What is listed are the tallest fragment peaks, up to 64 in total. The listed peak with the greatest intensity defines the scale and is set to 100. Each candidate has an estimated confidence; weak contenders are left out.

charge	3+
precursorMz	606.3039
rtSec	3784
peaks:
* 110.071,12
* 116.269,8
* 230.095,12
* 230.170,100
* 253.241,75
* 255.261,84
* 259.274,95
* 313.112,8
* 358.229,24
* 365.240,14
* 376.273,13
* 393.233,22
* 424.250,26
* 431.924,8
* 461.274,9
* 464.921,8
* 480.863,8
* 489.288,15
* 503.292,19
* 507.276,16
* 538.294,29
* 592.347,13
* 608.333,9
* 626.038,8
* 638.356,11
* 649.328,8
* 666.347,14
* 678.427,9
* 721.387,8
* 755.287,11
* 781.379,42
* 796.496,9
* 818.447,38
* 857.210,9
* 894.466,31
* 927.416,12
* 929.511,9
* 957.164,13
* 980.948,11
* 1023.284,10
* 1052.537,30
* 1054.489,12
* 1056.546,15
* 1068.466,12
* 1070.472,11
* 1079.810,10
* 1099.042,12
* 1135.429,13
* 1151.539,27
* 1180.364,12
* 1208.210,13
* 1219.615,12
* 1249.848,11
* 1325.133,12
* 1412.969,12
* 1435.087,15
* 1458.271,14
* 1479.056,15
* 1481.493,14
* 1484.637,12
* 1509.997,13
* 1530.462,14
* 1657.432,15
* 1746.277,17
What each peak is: y4 503.292, y6 +YD 781.379, y7 +I 894.466, y8 +C(+57.02) 1054.489, y9 +P 1151.539, b2 +(+229.16)-GH 424.250, b3 +N 538.294, b4 +Q 666.347, b4-NH3 649.328, a4 638.356, Imm-H 110.071, whole tag 230.170
Leading candidate: (+229.16)-GHNQPC(+57.02)IYDNTIR
Probability: 99%
Modifications: a TMT 6/10/11-plex tag on the N-terminus and carbamidomethylation on C6
Chemical formula: C74[13C]4H122N23[15N]O24S
Theoretical neutral mass: 1815.8889 Da
Mass error: +0.5 ppm
Explained intensity: 27%
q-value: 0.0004
Protein's organism: Mytilus galloprovincialis
Order taken from the database: G1-H2, Y8-D9, N10-R13

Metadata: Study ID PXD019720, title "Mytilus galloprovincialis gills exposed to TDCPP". Sample origin: Mytilus galloprovincialis. Recorded for this sample: run type: fraction series; material: gills; mixed conditions: control, solvent control (acetone) and TDCPP 10 µg/L at 7 and 28 days; extract: high pH reversed-phase peptide fraction; fraction: fraction 3. Proteins were subjected to digestion with trypsin. Recorded on LTQ Orbitrap Elite.